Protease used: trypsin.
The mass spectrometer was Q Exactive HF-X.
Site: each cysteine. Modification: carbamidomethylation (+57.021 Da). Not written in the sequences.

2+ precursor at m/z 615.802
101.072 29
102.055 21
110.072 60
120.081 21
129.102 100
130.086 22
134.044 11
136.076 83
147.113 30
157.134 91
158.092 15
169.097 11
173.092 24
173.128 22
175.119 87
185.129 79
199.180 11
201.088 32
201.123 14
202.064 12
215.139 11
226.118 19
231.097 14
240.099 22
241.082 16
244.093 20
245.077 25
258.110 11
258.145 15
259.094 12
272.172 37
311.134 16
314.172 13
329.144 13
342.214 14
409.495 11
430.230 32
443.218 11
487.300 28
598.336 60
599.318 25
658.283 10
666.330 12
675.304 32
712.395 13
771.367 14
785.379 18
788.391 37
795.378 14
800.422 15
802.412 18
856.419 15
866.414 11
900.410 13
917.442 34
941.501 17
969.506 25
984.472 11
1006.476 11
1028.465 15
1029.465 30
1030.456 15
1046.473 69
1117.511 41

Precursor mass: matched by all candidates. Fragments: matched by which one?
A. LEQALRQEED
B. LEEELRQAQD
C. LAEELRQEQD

C - LAEELRQEQD.

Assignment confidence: confident
Annotation:
- 134.044: y(1)
- 675.304: y(5)
- 788.391: y(6)
- 917.442: y(7)
- 1046.473: y(8)
- 1117.511: y(9)
- 185.129: b(2)
- 314.172: b(3)
- 443.218: b(4)
- 712.395: b(6)
- 969.506: b(8)
- 244.093: y(2)-H2O
- 245.077: y(2)-NH3
- 658.283: y(5)-NH3
- 771.367: y(6)-NH3
- 900.410: y(7)-NH3
- 1028.465: y(8)-H2O
- 1029.465: y(8)-NH3
- 157.134: a(2)
- 941.501: a(8)
- 101.072: Q immonium
- 102.055: E immonium